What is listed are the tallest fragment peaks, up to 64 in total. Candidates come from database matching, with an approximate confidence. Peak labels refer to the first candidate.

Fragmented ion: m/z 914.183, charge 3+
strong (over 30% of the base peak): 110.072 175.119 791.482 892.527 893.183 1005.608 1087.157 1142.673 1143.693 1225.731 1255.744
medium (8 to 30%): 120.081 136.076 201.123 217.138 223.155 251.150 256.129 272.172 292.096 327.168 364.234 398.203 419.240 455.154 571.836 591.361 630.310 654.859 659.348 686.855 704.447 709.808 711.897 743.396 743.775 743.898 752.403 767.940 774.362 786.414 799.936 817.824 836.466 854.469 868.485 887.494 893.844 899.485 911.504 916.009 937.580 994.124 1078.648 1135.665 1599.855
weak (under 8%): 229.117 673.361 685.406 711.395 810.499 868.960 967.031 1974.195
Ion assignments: y1 +R (175.119) | y5 (591.361) | y6 +L (704.447) | y7 +S (791.482) | y8 +T (892.527) | y9 +L (1005.608) | y10 +H (1142.673) | y10^2 (571.836) | y11 +L (1255.744) | y16^2 (937.580) | y17^2 +I (994.124) | y19^2 +GE (1087.157) | y20^2 +L (1143.693) | b3 +SGM[Oxidation] (292.096) | b4 +Y (455.154) | b11^2 (630.310) | b12^2 +I (686.855) | b13^2 +L (743.396) | b14^2 +L (799.936) | y19-NH3^2 (1078.648) | b16-H2O^2 (916.009) | b17-NH3^2 (967.031) | internal-SL (201.123) | internal-HI-CO (223.155) | internal-HI (251.150) | internal-HIL (364.234) | immonium H (110.072) | immonium F (120.081) | immonium Y (136.076) | b13^2 13C (743.898)
Shortlist: {"SGM[Oxidation]YLGEIVRHILLHLTSLGVLFR": "very high"}
Modified residues: oxidation on M3; Elemental formula: C126H206N34O32S; Monoisotopic mass: 2739.5258 Da; Cleavages seen: 15 of 23; Protein: Hexokinase-3 (HK3, P52790); Residues: 752-775; Organism: Homo sapiens; Residues the ladder does not order: S1-M3, G6-E7, V9-H11, G20-F23

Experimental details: Sample: Homo sapiens. Fragmentation = HCD.